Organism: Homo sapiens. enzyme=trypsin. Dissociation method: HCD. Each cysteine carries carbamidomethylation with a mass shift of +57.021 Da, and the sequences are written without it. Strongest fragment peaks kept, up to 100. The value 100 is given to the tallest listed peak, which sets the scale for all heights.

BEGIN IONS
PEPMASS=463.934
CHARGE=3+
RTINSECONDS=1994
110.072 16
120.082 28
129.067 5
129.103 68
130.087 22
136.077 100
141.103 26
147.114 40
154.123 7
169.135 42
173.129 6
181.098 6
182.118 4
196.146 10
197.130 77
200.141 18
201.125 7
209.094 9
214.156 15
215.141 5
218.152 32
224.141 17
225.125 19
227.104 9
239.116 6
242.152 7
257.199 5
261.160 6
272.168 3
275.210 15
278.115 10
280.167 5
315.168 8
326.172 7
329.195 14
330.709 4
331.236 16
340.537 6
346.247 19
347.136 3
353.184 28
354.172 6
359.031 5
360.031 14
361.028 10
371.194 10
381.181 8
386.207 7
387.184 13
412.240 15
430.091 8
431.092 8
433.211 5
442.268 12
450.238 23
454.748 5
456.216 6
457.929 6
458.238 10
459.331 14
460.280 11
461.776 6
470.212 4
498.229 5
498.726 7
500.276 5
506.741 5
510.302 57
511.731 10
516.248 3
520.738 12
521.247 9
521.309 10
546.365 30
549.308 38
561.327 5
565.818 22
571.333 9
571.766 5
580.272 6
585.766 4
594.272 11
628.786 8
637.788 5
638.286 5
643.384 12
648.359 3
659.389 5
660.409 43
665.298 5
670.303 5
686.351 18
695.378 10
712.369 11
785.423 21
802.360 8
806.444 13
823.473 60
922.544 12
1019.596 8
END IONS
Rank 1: QLEPVYNSLAKK
Confidence: 0.99
Modifications: none | Elemental formula: C63H104N16O19 | Calculated monoisotopic mass: 1388.7664 Da | Matched intensity: 65% | From protein: Protein disulfide-isomerase A4 (PDIA4, P13667) | Protein positions: 560-571 | Species: Homo sapiens | Order not shown by the fragments: Q1-L2
Fragment annotation: y_1-H2O at 129.103, y_1-NH3 at 130.087, imm Y at 136.077, y_1 at 147.114, internal-PV-CO at 169.135, internal-SL-CO at 173.129, internal-PV at 197.130, internal-AK at 200.141, internal-SL at 201.125, internal-EP-H2O at 209.094, a_2 at 214.156, b_2-H2O at 224.141, b_2-NH3 at 225.125, internal-EP at 227.104, b_2 at 242.152, y_2-H2O at 257.199, y_2 at 275.210, internal-YN at 278.115, internal-NSL at 315.168, internal-EPV at 326.172, y_6++ at 330.709, y_9+++ at 340.537, y_3 at 346.247, b_3-H2O at 353.184, b_3-NH3 at 354.172, b_3 at 371.194, internal-NSLA at 386.207, y_7++ at 412.240, b_4-H2O at 450.238, parent-H2O+++ at 457.929, y_4 at 459.331, y_8++ at 461.776, y_9++ at 510.302, y_5 at 546.365, b_5-H2O at 549.308, y_10-H2O++ at 565.818, y_6-NH3 at 643.384, y_6 at 660.409, b_6-H2O at 712.369, y_7-NH3 at 806.444, y_7 at 823.473, y_8 at 922.544, y_9 at 1019.596